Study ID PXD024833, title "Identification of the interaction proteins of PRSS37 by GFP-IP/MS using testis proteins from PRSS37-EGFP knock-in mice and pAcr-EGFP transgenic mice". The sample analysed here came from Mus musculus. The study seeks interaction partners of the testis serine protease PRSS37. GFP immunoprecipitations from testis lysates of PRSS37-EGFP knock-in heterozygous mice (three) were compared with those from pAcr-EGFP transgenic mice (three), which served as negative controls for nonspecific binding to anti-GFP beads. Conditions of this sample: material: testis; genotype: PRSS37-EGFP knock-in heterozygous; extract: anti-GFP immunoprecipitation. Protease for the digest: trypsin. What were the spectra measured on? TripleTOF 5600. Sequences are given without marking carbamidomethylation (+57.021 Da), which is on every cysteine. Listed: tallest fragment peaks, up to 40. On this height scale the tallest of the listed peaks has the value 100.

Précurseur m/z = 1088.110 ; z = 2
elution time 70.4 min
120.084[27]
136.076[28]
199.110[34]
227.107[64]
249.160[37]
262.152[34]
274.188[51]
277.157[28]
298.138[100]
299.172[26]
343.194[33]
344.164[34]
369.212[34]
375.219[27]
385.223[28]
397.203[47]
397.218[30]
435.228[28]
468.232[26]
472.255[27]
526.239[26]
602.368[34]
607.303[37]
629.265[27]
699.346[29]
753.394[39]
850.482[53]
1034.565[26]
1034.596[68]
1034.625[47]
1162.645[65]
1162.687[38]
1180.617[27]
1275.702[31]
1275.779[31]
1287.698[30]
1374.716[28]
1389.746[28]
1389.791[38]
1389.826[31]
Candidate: YIPEAVLNLQALTFLNISR
P(correct): 90%
Other candidates: nothing close
Modified residues: none
Calculated mass: 2174.2099 Da
Intensity explained: 28%
Backbone bonds with an ion: 7 of 18
Source protein: DISP complex protein LRCH3 (Lrch3, Q8BVU0)
What each peak is:
262.152  y2 +SR
602.368  y5 +LNI
850.482  y7 +TF
1034.596  y9 +AL
1162.645  y10 +Q
1389.791  y12 +NL
277.157  b2 +YI
472.255  y4-NH3
249.160  a2
136.076  imm. Y